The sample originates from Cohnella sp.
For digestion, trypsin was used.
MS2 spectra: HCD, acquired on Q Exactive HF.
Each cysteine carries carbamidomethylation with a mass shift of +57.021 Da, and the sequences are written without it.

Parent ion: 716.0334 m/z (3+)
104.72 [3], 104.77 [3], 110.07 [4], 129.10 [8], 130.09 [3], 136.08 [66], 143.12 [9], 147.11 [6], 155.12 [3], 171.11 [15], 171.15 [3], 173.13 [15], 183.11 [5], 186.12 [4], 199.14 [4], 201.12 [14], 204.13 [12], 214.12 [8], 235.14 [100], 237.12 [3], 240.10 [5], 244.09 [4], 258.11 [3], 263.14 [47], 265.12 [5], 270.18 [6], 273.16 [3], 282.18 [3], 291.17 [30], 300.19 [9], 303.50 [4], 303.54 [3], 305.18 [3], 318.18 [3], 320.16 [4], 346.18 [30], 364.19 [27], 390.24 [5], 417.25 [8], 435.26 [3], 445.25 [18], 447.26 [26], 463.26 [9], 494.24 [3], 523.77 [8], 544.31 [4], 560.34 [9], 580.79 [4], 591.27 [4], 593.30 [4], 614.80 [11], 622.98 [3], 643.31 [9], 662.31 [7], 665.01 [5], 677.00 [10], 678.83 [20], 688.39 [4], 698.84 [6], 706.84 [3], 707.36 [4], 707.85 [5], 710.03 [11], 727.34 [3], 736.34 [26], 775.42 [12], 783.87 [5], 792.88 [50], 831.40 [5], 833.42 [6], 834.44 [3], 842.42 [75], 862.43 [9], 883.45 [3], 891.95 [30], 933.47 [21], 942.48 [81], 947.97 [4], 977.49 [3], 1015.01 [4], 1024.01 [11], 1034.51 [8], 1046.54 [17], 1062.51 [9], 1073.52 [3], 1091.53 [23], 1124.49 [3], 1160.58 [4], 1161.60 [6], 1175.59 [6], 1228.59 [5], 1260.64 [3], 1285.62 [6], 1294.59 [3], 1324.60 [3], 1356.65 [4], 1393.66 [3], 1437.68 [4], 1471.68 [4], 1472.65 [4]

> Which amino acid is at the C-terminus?
Lysine, symbol K.

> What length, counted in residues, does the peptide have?
Residue count: 23.

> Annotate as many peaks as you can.
147.11 [y1 +K] | 204.13 [y2 +G] | 291.17 [y3 +S] | 390.24 [y4 +V] | 447.26 [y5 +G] | 560.34 [y6 +I] | 688.39 [y8 +GA] | 977.49 [y11 +SDS] | 1034.51 [y12 +G] | 1091.53 [y13 +G] | 1228.59 [y14 +H] | 614.80 [y14^2+] | 1285.62 [y15 +G] | 643.31 [y15^2+] | 1356.65 [y16 +A] | 678.83 [y16^2+] | 1471.68 [y17 +D] | 736.34 [y17^2+] | 792.88 [y18^2+ +L] | 842.42 [y19^2+ +V] | 891.95 [y20^2+ +V] | 942.48 [y21^2+ +T] | 1024.01 [y22^2+ +Y] | 263.14 [b2 +VY] | 364.19 [b3 +T] | 463.26 [b4 +V] | 129.10 [y1-H2O] | 130.09 [y1-NH3] | 186.12 [y2-H2O] | 273.16 [y3-H2O] | 1073.52 [y13-H2O] | 727.34 [y17-H2O^2+] | 833.42 [y19-H2O^2+] | 883.45 [y20-NH3^2+] | 933.47 [y21-H2O^2+] | 1015.01 [y22-H2O^2+] | 346.18 [b3-H2O] | 445.25 [b4-H2O] | 544.31 [b5-H2O] | 235.14 [a2] | 435.26 [a4] | 710.03 [precursor-H2O^3+] | 143.12 [internal IG-CO] | 171.11 [internal IG] | 171.15 [internal VV-CO] | 173.13 [internal TV-CO] | 183.11 [internal TV-H2O] | 199.14 [internal VV] | 201.12 [internal TV] | 237.12 [internal YT-CO] | 244.09 [internal DAG] | 265.12 [internal YT] | 270.18 [internal IGV] | 282.18 [internal TVV-H2O] | 300.19 [internal TVV] | 110.07 [imm(H)] | 136.08 [imm(Y)]

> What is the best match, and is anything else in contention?
VYTVVLDAGHGGSDSGAIGVSGK (99%)